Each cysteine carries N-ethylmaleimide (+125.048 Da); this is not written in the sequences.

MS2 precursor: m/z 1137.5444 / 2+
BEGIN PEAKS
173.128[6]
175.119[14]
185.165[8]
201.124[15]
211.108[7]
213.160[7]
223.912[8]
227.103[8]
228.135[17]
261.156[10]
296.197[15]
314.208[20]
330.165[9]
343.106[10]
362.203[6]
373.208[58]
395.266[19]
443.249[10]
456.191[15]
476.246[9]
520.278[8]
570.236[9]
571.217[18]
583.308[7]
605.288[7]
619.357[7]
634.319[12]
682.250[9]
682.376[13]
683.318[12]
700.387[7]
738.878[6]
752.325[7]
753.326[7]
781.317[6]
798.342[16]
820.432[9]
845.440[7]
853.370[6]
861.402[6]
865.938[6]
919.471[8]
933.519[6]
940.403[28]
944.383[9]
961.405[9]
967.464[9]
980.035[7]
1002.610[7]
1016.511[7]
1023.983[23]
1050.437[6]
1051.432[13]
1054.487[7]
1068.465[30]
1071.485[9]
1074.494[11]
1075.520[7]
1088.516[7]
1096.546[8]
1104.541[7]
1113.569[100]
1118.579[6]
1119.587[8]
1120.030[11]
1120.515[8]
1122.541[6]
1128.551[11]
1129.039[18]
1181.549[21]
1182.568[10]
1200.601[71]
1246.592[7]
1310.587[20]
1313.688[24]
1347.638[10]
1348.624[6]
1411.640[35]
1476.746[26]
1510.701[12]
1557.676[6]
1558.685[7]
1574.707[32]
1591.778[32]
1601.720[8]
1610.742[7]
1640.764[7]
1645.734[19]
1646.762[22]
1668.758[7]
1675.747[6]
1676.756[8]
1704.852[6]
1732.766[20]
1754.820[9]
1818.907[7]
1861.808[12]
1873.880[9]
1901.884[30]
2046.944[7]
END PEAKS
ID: VQCNLDYISPPRENFPEK, 0.99
Mods: only the fixed ones
Chemical formula: C101H152N26O32S
Error: -1.9 ppm
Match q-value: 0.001
From protein: Staphylococcal nuclease domain-containing protein 1 (Tudor-SN, Q9W0S7)
Protein positions: 430-447
Species: Drosophila melanogaster
Precursor neutral mass: 2273.074 Da
Stretches of unproven order: V1-Q2, R12-E13, P16-K18
Labelled peaks:
| m/z | ion |
|---|---|
| 173.13 | IS-CO internal |
| 201.12 | IS internal |
| 211.11 | b2-NH3 |
| 227.10 | PE internal |
| 228.14 | b2 |
| 343.11 | CN internal |
| 373.21 | y3 |
| 456.19 | b3 |
| 520.28 | y4 |
| 570.24 | b4 |
| 571.22 | CNLD internal |
| 634.32 | y5 |
| 683.32 | b5 |
| 738.88 | y12(2+) |
| 781.32 | b6-NH3 |
| 798.34 | b6 |
| 919.47 | y7 |
| 944.38 | b7-NH3 |
| 961.41 | b7 |
| 1016.51 | y8 |
| 1023.98 | y16(2+) |
| 1074.49 | b8 |
| 1096.55 | y9-NH3 |
| 1113.57 | y9 |
| 1128.55 | precursor-H2O(2+) |
| 1129.04 | precursor-NH3(2+) |
| 1200.60 | y10 |
| 1313.69 | y11 |
| 1476.75 | y12 |
| 1591.78 | y13 |
| 1640.76 | b13 |
| 1704.85 | y14 |
| 1754.82 | b14 |
| 1818.91 | y15 |
| 1873.88 | a15 |
| 1901.88 | b15 |
| 2046.94 | y16 |

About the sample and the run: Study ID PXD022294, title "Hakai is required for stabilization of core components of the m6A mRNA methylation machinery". The analysed material came from Drosophila melanogaster. Conditions of this sample: strain: S2R+; material: cells; genotype: control knockdown (lacZ dsRNA). The sample was digested using trypsin. The instrument was Q Exactive Plus, and the fragmentation method was HCD.